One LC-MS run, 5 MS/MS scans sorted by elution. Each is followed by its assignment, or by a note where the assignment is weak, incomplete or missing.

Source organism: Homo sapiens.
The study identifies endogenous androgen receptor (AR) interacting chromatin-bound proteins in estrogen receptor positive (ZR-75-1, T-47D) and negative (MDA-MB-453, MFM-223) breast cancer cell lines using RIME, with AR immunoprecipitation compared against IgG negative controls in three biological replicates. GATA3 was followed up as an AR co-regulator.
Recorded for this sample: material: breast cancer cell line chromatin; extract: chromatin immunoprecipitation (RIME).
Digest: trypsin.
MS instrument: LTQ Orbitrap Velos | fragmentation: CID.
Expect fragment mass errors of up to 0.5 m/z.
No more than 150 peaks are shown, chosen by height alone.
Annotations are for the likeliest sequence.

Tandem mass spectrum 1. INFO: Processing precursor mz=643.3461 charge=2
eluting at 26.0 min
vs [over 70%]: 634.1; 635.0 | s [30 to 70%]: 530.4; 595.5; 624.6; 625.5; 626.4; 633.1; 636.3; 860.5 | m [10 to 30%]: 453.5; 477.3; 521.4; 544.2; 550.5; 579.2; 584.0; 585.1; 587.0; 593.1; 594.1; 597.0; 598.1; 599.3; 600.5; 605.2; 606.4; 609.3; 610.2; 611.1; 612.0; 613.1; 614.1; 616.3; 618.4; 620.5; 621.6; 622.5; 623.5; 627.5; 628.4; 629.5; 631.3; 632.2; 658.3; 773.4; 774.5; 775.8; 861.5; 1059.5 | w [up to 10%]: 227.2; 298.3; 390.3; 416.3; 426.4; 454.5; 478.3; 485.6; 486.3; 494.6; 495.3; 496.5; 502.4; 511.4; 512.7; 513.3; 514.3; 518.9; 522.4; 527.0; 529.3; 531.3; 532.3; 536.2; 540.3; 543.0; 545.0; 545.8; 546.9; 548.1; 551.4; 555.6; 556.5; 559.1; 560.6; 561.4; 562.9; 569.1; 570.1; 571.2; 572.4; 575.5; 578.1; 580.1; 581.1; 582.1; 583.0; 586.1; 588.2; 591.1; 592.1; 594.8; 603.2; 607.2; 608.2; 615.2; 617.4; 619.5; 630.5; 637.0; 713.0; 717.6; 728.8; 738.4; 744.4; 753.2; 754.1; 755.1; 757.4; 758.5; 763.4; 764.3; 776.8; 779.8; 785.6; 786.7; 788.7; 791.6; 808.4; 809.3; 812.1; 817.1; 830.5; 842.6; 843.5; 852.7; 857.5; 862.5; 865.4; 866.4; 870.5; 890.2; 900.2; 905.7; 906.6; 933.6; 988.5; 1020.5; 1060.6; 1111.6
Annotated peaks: 227.2 (b2), 298.3 (b3), 416.3 (y3), 426.4 (b4), 513.3 (b5), 530.4 (y9++), 544.2 (y4), 545.0 (y4 M+1), 587.0 (y10++), 610.2 (b6-H2O), 628.4 (b6), 634.1 (prec-H2O++), 658.3 (y5), 773.4 (y6), 774.5 (y6 M+1), 860.5 (y7), 861.5 (y7 M+1), 870.5 (b8), 988.5 (y8), 1059.5 (y9), 1060.6 (y9 M+1), 1111.6 (b10)
Call: ILAQSN[Deamidated]NQQLR
Match confidence: probable
PTMs: deamidation on N6 | Order not shown by the fragments: Q9-L10

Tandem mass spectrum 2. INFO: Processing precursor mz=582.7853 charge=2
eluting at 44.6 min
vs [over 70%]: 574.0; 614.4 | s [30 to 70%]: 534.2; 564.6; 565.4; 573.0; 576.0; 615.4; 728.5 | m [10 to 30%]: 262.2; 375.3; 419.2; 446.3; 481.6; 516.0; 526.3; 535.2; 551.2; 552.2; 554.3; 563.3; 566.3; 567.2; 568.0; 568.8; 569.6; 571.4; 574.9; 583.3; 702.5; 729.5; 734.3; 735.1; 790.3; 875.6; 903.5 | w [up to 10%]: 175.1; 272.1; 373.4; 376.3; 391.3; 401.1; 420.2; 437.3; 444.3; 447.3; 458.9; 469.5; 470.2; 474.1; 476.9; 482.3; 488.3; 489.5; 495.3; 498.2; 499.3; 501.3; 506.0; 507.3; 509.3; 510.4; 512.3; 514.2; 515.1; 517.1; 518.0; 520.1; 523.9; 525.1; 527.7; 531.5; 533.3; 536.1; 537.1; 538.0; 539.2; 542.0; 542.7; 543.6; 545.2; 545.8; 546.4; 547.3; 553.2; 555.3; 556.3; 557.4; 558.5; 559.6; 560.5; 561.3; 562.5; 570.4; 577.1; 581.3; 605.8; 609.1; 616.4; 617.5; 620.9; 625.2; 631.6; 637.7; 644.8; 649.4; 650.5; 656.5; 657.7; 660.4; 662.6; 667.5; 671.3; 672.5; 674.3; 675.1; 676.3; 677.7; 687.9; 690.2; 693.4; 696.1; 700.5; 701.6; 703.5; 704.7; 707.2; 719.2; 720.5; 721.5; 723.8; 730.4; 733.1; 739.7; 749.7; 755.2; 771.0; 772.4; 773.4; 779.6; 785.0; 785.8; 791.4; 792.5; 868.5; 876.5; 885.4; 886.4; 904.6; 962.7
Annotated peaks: 262.2 (y2), 272.1 (b3-H2O), 375.3 (y3), 376.3 (y3 M+1), 419.2 (b4-H2O), 437.3 (b4), 446.3 (y4), 447.3 (y4 M+1), 533.3 (b5-H2O), 534.2 (b5-NH3), 535.2 (b5-NH3 M+1), 551.2 (b5), 574.0 (prec-H2O++), 614.4 (y6), 615.4 (y6 M+1), 719.2 (b7), 728.5 (y7), 729.5 (y7 M+1), 773.4 (b8-NH3), 790.3 (b8), 791.4 (b8 M+1), 875.6 (y8), 876.5 (y8 M+1), 885.4 (b9-H2O), 903.5 (b9), 904.6 (b9 M+1), 962.7 (y9)
Call: N[Deamidated]SSFNPAALSR
Match confidence: probable
PTMs: deamidation on N1 | Order not shown by the fragments: N1-S2, P6-A7, S10-R11

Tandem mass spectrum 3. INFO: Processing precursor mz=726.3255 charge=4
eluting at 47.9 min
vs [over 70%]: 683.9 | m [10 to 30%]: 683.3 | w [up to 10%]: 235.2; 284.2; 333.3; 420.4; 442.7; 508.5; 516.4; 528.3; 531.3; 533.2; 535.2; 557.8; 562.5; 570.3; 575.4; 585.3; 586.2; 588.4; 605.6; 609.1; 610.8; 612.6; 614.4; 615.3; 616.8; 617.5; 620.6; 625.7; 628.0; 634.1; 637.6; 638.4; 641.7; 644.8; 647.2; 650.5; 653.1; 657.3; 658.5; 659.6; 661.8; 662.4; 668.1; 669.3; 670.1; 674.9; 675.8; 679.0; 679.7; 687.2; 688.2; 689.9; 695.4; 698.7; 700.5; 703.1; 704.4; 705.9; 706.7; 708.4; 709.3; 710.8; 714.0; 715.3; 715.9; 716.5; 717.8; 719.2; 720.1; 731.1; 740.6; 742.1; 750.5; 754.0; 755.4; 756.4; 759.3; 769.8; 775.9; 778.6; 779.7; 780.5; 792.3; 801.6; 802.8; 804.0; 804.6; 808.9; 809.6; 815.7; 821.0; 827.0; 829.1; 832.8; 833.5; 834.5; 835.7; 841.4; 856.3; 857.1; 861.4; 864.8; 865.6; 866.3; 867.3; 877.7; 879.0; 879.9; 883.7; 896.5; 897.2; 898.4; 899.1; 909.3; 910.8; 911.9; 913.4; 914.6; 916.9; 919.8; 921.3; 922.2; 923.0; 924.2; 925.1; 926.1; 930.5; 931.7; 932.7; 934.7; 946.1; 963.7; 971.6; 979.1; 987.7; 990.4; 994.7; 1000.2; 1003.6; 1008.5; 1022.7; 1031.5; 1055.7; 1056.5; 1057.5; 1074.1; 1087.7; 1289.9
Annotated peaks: 616.8 (y16+++), 778.6 (y20+++), 802.8 (y14++)
Call: GDPHYSFNHPFSINN[Deamidated]LMSSSEQQHK
Match confidence: outside chance
Not ruled out: GDPHYSFNHPFSIN[Deamidated]NLMSSSEQQHK [outside chance]; GDPHYSFN[Deamidated]HPFSINNLMSSSEQQHK [outside chance]

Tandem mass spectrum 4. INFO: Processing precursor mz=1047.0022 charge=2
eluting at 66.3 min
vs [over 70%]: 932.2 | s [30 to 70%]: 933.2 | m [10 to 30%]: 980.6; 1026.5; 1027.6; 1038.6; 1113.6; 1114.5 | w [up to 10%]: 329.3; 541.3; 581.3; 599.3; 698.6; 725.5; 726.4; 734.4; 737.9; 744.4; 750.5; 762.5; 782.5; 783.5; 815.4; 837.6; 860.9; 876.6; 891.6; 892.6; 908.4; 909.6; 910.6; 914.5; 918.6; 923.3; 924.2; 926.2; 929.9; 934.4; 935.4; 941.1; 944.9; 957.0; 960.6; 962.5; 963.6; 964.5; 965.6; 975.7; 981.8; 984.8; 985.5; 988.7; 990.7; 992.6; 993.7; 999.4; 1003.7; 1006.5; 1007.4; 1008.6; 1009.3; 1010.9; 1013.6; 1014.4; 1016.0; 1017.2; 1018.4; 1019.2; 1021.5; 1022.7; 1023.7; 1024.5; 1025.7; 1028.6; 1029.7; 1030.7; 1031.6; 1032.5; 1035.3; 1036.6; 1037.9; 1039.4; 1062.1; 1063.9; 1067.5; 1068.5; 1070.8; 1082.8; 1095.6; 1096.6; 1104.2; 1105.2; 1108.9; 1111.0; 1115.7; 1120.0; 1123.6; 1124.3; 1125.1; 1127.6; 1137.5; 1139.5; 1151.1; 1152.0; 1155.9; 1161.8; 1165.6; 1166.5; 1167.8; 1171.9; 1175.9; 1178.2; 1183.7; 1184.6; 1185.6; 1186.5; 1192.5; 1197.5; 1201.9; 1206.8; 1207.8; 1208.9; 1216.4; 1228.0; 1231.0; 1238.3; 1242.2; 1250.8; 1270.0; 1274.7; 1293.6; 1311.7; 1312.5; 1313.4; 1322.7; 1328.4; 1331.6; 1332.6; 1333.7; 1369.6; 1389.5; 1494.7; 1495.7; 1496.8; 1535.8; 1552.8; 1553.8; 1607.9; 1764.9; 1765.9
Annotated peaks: 329.3 (y3), 541.3 (y5), 725.5 (y7), 726.4 (y7 M+1), 762.5 (b7), 782.5 (y8), 783.5 (y8 M+1), 891.6 (b8-H2O), 909.6 (b8), 932.2 (y18++), 962.5 (b9-H2O), 963.6 (b9-H2O M+1), 980.6 (b9), 981.8 (b9 M+1), 1026.5 (y10), 1037.9 (prec-H2O++), 1067.5 (b10), 1068.5 (b10 M+1), 1095.6 (y11-H2O), 1096.6 (y11-H2O M+1), 1113.6 (y11), 1114.5 (y11 M+1), 1184.6 (y12), 1185.6 (y12 M+1), 1311.7 (b12), 1331.6 (y13), 1332.6 (y13 M+1), 1494.7 (y14)
Call: TEPGTLYFASPFGPSPN[Deamidated]GPR
Match confidence: probable
PTMs: deamidation on N17 | Order not shown by the fragments: T1-E2, P3-L6, P11-F12, P14-S15, P16-N17, G18-R20

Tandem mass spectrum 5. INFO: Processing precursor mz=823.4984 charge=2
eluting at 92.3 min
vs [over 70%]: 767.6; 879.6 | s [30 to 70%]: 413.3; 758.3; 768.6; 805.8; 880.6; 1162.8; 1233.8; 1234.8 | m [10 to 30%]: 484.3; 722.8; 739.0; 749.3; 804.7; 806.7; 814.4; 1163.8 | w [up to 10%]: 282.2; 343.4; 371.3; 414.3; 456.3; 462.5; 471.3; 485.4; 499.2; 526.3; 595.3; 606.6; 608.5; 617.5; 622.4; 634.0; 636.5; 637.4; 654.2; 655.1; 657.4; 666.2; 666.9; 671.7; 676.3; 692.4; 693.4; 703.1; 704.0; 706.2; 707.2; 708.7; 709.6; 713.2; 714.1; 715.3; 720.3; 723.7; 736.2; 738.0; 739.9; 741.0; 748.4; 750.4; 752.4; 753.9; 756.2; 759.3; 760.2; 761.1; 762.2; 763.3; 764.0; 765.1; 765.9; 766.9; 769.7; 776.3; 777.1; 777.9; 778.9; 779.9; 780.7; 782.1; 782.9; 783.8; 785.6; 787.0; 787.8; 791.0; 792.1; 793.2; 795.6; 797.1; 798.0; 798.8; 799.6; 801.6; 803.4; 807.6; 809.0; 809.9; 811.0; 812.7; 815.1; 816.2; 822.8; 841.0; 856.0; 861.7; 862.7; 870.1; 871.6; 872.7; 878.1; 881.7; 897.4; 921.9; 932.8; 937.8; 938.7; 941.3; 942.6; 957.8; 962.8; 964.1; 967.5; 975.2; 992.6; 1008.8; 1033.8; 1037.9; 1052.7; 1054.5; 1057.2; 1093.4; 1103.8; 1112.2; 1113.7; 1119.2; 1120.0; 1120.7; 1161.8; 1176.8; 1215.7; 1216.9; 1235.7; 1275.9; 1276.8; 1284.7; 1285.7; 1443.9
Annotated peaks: 343.4 (a4), 371.3 (b4), 413.3 (y4), 414.3 (y4 M+1), 456.3 (a5), 484.3 (b5), 485.4 (b5 M+1), 692.4 (b7-NH3), 767.6 (y8), 768.6 (y8 M+1), 814.4 (prec-H2O++), 861.7 (b9-H2O), 879.6 (b9), 880.6 (y9), 881.7 (y9 M+1), 1120.7 (b12), 1162.8 (y12), 1163.8 (y12 M+1), 1233.8 (b13), 1234.8 (b13 M+1), 1275.9 (y13), 1276.8 (y13 M+1), 1443.9 (b15)
Call: ISGLLPQGLPGSIPLAL
Match confidence: secure
PTMs: none | Termini: one end was not made by the enzyme | Order not shown by the fragments: I1-L4, P6-G8, P10-S12, P14-L15, A16-L17